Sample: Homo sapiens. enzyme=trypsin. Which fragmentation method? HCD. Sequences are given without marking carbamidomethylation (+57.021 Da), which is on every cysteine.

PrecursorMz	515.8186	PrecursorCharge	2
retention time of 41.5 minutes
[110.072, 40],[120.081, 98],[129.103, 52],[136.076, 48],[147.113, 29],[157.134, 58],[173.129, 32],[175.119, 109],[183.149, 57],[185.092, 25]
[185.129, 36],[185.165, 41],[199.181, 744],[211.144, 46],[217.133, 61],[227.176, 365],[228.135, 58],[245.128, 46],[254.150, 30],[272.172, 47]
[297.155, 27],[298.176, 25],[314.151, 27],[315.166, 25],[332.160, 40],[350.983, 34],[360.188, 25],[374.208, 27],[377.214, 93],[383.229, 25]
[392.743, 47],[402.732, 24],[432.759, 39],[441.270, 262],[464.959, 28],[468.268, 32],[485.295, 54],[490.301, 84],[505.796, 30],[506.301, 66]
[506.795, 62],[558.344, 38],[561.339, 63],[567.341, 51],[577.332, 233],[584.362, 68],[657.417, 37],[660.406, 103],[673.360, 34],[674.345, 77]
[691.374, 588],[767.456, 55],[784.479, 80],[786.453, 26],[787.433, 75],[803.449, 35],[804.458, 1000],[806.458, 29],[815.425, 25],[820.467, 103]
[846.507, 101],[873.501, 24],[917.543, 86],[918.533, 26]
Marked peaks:
175.119  y1+ +R
377.214  y3+ +TT
490.301  y4+ +I
577.332  y5+ +S
691.374  y6+ +N
804.458  y7+ +I
402.732  y7++
917.543  y8+ +I
227.176  b2+ +LI
360.188  y3-NH3+
673.360  y6-H2O+
674.345  y6-NH3+
786.453  y7-H2O+
787.433  y7-NH3+
199.181  a2+
228.135  internal-IN
297.155  internal-INS-H2O
315.166  internal-INS
Plausible peptides:
  LIINSITTR [0.99]
Modified residues: none; Elemental formula: C45H83N13O14; Mass error: +4.3 ppm; Cleavages seen: 7 of 8; Source protein: Carbohydrate sulfotransferase 15 (CHST15, Q7LFX5); Position in protein: 154-162; Species: Homo sapiens; Neutral mass: 1029.623 Da; Residues whose order the peaks leave open: none